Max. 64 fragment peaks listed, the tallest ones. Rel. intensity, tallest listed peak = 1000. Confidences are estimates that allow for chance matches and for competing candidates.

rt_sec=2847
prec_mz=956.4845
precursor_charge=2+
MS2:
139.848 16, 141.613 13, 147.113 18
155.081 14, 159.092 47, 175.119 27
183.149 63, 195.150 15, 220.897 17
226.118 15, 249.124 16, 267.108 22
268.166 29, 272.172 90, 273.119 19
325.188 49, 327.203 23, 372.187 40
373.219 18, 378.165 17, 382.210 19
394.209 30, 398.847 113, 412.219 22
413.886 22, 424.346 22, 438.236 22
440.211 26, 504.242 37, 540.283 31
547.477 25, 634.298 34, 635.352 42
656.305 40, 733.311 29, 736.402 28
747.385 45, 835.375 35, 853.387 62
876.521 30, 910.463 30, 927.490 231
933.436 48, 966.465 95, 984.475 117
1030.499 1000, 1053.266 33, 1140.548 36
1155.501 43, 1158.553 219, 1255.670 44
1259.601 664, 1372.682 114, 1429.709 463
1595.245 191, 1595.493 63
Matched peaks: 175.119 y1 +R; 272.172 y2 +P; 373.219 y3 +T; 634.298 y5 +C(cam)T; 747.385 y6 +I; 933.436 y8 +GE; 1030.499 y9 +P; 1158.553 y10 +Q; 1259.601 y11 +T; 1372.682 y12 +L; 1429.709 y13 +G; 273.119 b4; 540.283 b7 +PIG; 1140.548 y10-H2O; 635.352 b8-H2O; 736.402 b9-H2O; 155.081 int. GP; 226.118 int. QP; 268.166 int. GPI; 325.188 int. GPIG
Peptide call: GASGPIGLTQPGEIC(cam)TTPR, very strong
Molecular formula: C80H134N24O28S
Error: +1.3 ppm
Backbone bonds with an ion: 12 of 18
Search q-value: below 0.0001
From protein: Regulator of chromosome condensation, putative (G4LZG8)
Precursor neutral mass: 1910.954 Da

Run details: The biological source of the sample is Schistosoma mansoni. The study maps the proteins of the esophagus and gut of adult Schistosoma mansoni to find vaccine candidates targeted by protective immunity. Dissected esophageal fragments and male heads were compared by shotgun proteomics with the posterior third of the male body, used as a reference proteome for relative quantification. Recorded for this sample: material: esophageal fragment; time: adult, 45 days after mouse infection. The digesting enzyme was trypsin.